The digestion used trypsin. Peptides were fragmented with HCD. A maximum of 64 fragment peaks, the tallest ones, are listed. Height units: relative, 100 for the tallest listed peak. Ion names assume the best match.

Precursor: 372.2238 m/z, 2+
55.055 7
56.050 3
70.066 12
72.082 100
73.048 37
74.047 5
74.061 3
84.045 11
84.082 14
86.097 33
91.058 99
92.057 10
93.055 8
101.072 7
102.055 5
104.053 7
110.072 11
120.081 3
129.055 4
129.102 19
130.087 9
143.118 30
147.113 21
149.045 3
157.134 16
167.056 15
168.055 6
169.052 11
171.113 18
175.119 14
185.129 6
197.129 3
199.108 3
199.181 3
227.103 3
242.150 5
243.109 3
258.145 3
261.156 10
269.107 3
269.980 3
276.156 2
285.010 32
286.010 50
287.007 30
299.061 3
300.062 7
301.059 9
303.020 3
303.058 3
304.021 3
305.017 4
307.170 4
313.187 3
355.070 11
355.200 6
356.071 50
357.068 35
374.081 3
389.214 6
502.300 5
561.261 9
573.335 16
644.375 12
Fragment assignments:
72.082,immonium V
84.045,immonium Q-NH3
84.082,immonium K-NH3
86.097,immonium L/I
101.072,immonium Q
129.102,y(1)-H2O
130.087,y(1)-NH3
143.118,a(2)
147.113,y(1)
171.113,b(2)
242.150,b(3)
261.156,y(2)
313.187,AIQ internal
389.214,y(3)
502.300,y(4)
573.335,y(5)
644.375,y(6)
Plausible peptides:
- VAAIQNK (almost certain)
Chemical formula: C32H58N10O10
Intensity explained: 36%
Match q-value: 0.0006
Precursor neutral mass: 742.433 Da
Residues whose order the peaks leave open: none